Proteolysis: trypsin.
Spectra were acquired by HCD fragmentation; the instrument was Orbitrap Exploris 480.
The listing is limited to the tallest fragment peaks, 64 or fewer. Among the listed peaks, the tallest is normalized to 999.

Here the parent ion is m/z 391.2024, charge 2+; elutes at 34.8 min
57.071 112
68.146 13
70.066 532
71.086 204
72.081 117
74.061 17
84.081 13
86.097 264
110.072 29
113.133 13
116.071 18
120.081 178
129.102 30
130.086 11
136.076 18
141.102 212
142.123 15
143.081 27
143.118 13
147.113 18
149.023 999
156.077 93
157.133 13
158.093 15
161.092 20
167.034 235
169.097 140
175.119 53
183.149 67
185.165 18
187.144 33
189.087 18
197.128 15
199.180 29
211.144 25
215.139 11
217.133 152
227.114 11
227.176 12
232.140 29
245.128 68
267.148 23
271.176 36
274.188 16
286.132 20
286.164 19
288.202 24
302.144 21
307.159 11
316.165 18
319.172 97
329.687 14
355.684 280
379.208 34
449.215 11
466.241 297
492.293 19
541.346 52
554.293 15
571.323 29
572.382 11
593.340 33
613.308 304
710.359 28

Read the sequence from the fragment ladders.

With a charge of 2+, the precursor at m/z 391.2024 amounts to 780.390 Da as a neutral molecule.

y series (read from the C-terminus; start 19.018, water plus a proton):
y1 175.119: +156.101 = R
y2 232.140: +57.021 = G
y3 319.172: +87.032 = S
y4 466.241: +147.069 = F
y5 613.308: +147.067 = F
y6 710.359: +97.051 = P
What remains between the final y ion and the whole peptide (MH+)? 71.04 = A

b series, N-terminal residue first, counted from a proton (1.007):
b2 169.097: +168.090 = a gap consistent with A + P
b3 316.165: +147.068 = F

Match: APFFSGR, calculated mass 780.392 Da.

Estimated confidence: 99%
Interpreted peaks:
| m/z | ion |
|---|---|
| 70.066 | immonium P |
| 613.308 | y5 |
| 466.241 | y4 |
| 355.684 | y6++ |
| 141.102 | a2 |
| 120.081 | immonium F |
| 217.133 | internal-PF-CO |
| 169.097 | b2 |
| 319.172 | y3 |
| 245.128 | internal-PF |
| 175.119 | y1 |
| 232.140 | y2 |
| 710.359 | y6 |
| 302.144 | y3-NH3 |
| 316.165 | b3 |
| 158.093 | y1-NH3 |
| 307.159 | y5++ |
| 449.215 | y4-NH3 |